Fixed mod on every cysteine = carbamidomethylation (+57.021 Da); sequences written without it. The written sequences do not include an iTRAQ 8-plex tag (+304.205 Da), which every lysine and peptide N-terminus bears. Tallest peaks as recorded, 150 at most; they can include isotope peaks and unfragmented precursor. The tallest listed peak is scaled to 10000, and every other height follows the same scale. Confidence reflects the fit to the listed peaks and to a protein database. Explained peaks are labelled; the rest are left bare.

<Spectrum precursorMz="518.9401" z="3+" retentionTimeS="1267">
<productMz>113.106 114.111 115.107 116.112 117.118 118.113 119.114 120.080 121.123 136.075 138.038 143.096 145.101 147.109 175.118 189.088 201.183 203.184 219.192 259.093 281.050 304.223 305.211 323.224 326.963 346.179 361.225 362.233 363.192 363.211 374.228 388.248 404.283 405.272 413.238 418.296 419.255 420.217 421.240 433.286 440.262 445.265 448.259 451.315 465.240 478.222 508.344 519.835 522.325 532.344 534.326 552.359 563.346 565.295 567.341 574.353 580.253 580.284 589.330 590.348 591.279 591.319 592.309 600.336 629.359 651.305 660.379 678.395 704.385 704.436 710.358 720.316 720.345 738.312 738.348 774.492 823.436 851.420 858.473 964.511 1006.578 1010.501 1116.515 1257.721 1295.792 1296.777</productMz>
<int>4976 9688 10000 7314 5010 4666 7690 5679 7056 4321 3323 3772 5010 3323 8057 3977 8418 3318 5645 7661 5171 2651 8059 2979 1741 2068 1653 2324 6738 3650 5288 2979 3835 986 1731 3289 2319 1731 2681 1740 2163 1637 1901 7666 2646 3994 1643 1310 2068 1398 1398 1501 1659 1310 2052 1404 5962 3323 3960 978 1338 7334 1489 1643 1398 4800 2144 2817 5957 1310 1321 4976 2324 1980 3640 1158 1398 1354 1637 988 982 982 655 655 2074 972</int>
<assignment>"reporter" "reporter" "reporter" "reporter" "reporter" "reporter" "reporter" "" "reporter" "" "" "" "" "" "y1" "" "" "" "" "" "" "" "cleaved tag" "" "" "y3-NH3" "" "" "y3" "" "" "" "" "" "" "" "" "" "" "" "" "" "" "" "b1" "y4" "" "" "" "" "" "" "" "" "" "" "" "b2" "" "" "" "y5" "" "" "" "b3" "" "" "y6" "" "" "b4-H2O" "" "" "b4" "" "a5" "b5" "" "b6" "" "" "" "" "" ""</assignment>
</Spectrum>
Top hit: CDASLLLDSTR
How sure: confident
Alternative assignments: n/a
Mods: only the fixed ones
Mass error: -2.7 ppm
Bonds covered: 9 of 10
Observed mass: 1553.798 Da
Residues the ladder does not order: S9-T10

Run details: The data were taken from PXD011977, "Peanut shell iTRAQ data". Taxon: Arachis hypogaea. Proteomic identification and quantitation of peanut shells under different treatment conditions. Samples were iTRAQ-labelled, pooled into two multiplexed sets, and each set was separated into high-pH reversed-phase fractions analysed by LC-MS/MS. Experimental condition: run type: fraction series; material: shell; extract: high-pH reversed-phase peptide fraction; itraq channels: mixed treatment conditions. The digestion used trypsin. The peptides were measured on TripleTOF 5600.